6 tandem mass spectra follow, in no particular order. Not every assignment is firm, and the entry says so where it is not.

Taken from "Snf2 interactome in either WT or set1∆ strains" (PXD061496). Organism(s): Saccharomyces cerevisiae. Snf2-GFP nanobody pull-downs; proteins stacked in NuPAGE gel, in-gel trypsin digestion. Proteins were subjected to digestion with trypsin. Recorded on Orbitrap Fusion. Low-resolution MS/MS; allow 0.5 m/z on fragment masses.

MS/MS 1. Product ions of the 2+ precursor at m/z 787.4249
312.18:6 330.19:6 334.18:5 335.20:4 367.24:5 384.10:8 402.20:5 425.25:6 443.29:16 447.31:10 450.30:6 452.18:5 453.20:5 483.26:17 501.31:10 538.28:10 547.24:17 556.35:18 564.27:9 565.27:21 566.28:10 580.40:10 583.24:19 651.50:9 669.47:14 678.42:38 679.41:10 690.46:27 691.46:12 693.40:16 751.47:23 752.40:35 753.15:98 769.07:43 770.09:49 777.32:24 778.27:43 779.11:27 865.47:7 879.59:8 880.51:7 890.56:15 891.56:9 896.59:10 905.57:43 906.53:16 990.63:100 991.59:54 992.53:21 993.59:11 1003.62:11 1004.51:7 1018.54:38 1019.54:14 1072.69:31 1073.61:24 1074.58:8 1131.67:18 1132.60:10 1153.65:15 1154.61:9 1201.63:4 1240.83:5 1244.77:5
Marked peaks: 335.20: y3 +TSK; 450.30: y4 +S(fo); 564.27: y5 +N; 678.42: y6 +N; 905.57: y8 +NI; 1018.54: y9 +L; 1131.67: y10 +I; 1244.77: y11 +I; 330.19: b3 +LSE; 443.29: b4 +I; 556.35: b5 +I; 669.47: b6 +L; 896.59: b8 +NI; 547.24: y5-NH3; 312.18: b3-H2O; 425.25: b4-H2O; 538.28: b5-H2O; 651.50: b6-H2O; 879.59: b8-NH3; 778.27: prec-H2O(2+); 679.41: y6+i; 906.53: y8+i; 1019.54: y9+i; 1132.60: y10+i
Ranking:
  LSEIILNINNS(fo)TSK (0.55)
  LSEIILNINNSTS(fo)K (0.20)
  LSEIILNINNST(fo)SK (0.15)
Same sequence; the site is what is uncertain.
Species: Saccharomyces cerevisiae

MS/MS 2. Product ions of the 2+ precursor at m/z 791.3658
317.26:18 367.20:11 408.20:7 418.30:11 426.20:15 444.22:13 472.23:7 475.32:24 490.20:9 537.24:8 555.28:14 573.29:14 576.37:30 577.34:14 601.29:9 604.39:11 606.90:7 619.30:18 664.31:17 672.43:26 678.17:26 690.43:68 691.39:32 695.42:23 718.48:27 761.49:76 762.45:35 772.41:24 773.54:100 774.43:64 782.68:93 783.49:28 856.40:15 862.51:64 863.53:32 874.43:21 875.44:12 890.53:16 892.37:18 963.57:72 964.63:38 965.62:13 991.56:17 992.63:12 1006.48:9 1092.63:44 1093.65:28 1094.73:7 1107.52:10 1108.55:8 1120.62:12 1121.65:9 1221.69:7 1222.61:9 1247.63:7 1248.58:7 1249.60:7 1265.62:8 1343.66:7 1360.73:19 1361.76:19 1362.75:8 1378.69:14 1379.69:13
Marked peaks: 317.26: y3 +IGK; 418.30: y4 +T; 475.32: y5 +G; 576.37: y6 +T; 690.43: y7 +N; 761.49: y8 +A; 862.51: y9 +T; 963.57: y10 +T; 1092.63: y11 +E; 1221.69: y12 +E; 490.20: b5; 619.30: b6 +E; 892.37: b9 +TTA; 1006.48: b10 +N; 1107.52: b11 +T; 1265.62: b13 +GT; 1378.69: b14 +I; 672.43: y7-H2O; 472.23: b5-H2O; 601.29: b6-H2O; 874.43: b9-H2O; 1247.63: b13-H2O; 1360.73: b14-H2O; 782.68: prec-H2O(2+); 577.34: y6+i; 691.39: y7+i; 762.45: y8+i; 863.53: y9+i; 875.44: b9-H2O+i; 964.63: y10+i; 1093.65: y11+i; 1108.55: b11+i; 1361.76: b14-H2O+i; 1379.69: b14+i
Ranking:
  S(fo)GSTEETTANTGTIGK (0.25)
  (fo)-SGSTEETTANTGTIGK (0.25)
  SGS(fo)TEETTANTGTIGK (0.20)
  SGST(fo)EETTANTGTIGK (0.15)
Same sequence; the site is what is uncertain.
Species: Saccharomyces cerevisiae

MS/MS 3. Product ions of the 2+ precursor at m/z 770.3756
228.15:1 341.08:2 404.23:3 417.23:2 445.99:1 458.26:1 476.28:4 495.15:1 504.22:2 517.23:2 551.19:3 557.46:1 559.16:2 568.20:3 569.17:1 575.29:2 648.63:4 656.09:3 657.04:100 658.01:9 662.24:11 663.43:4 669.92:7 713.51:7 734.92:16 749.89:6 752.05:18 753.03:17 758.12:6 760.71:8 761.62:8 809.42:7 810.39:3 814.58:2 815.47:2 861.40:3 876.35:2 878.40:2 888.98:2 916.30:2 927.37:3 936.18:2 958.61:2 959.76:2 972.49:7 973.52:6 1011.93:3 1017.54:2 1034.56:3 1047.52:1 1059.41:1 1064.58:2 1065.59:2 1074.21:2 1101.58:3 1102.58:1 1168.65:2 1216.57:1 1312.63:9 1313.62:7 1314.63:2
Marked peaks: 476.28: y4; 575.29: y5 +V; 662.24: y6 +S; 809.42: y7 +F; 972.49: y8 +Y; 1101.58: y9 +E; 1312.63: y11 +PN; 657.04: y11(2+); 568.20: b5; 878.40: b7 +YF; 861.40: b7-NH3; 761.62: prec-H2O(2+); 569.17: b5+i; 663.43: y6+i; 810.39: y7+i; 1102.58: y9+i; 1313.62: y11+i
Ranking:
  LNPNEYFSVT(fo)TAR (0.45)
  LNPNEYFSVTT(fo)AR (0.45)
Same sequence; the site is what is uncertain.
Species: Saccharomyces cerevisiae

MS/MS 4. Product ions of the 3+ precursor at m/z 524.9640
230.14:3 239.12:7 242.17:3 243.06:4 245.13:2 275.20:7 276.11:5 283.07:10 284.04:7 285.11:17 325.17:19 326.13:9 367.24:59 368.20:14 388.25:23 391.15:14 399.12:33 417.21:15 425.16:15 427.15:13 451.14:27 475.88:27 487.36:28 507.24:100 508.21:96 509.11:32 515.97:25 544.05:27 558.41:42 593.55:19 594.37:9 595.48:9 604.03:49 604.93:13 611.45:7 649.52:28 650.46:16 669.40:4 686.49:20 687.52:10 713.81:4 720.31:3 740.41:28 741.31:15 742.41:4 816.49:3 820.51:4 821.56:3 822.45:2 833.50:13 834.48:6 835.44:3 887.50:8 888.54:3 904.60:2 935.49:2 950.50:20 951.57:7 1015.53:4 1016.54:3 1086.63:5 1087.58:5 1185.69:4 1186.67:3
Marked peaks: 275.20: y2 +QK; 388.25: y3 +I; 487.36: y4 +V; 558.41: y5 +A; 686.49: y6 +Q; 833.50: y7 +F; 417.21: y7(2+); 604.03: y10(2+) +PFE; 367.24: b3 +(fo)-KPI; 611.45: b5 +PF; 740.41: b6 +E; 887.50: b7 +F; 1015.53: b8 +Q; 1086.63: b9 +A; 544.05: b9(2+); 1185.69: b10 +V; 593.55: b10(2+); 669.40: y6-NH3; 816.49: y7-NH3; 368.20: b3+i; 687.52: y6+i; 741.31: b6+i; 834.48: y7+i; 888.54: b7+i; 1016.54: b8+i; 1186.67: b10+i
Ranking:
  (fo)-KPIPFEFQAVIQK (0.70)
  K(fo)PIPFEFQAVIQK (0.10)
  something else (0.20)
Same sequence; the site is what is uncertain.
Species: Saccharomyces cerevisiae

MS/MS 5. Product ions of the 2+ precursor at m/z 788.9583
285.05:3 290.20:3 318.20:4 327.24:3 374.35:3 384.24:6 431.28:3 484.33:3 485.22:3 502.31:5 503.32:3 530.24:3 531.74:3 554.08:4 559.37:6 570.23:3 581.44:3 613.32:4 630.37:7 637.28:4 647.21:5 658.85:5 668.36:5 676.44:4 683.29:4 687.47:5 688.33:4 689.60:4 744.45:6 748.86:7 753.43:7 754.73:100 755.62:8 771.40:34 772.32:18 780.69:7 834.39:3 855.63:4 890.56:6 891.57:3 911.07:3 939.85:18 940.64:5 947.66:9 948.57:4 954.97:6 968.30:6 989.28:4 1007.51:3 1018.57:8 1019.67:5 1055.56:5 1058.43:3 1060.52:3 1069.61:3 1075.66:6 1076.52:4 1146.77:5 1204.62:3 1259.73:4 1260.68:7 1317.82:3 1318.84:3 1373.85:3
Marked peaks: 502.31: y4; 630.37: y5 +Q; 890.56: y7 +FL; 1018.57: y8 +Q; 1146.77: y9 +Q; 1259.73: y10 +L; 318.20: b2 +(cam)-IF; 431.28: b3 +L; 559.37: b4 +Q; 687.47: b5 +Q; 834.39: b6 +F; 947.66: b7 +L; 1075.66: b8 +Q; 1204.62: b9 +E; 1317.82: b10 +L; 484.33: y4-H2O; 613.32: y5-NH3; 290.20: a2; 891.57: y7+i; 948.57: b7+i; 1019.67: y8+i; 1076.52: b8+i
Ranking:
  (cam)-IFLQQFLQELLK (0.75)
  something else (0.25)

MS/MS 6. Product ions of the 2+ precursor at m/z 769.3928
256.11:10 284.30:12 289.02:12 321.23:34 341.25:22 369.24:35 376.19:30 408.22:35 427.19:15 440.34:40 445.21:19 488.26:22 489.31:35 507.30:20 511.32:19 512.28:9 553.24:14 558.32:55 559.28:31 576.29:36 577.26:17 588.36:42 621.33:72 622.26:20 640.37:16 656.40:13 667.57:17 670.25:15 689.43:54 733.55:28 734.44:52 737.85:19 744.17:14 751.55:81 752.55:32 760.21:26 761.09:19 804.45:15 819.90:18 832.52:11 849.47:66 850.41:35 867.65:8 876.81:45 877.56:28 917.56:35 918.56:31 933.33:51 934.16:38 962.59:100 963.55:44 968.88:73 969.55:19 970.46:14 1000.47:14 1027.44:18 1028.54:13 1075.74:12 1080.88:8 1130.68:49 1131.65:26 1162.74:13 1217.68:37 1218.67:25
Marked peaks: 321.23: y3 +SSK; 408.22: y4 +S; 507.30: y5 +V; 621.33: y6 +N; 734.44: y7 +I; 849.47: y8 +D; 962.59: y9 +L; 1075.74: y10 +I; 1162.74: y11 +S; 376.19: b3 +(fo)-M(ox)LS; 576.29: b5 +SI; 689.43: b6 +L; 804.45: b7 +D; 917.56: b8 +I; 1130.68: b10 +NV; 1217.68: b11 +S; 445.21: b4-H2O; 558.32: b5-H2O; 577.26: b5+i; 622.26: y6+i; 850.41: y8+i; 963.55: y9+i; 1131.65: b10+i; 1218.67: b11+i
Ranking:
  (fo)-M(ox)LSSILDINVSSSK (0.80)
  M(ox)LS(fo)SILDINVSSSK (0.05)
Same sequence; the site is what is uncertain.
Species: Saccharomyces cerevisiae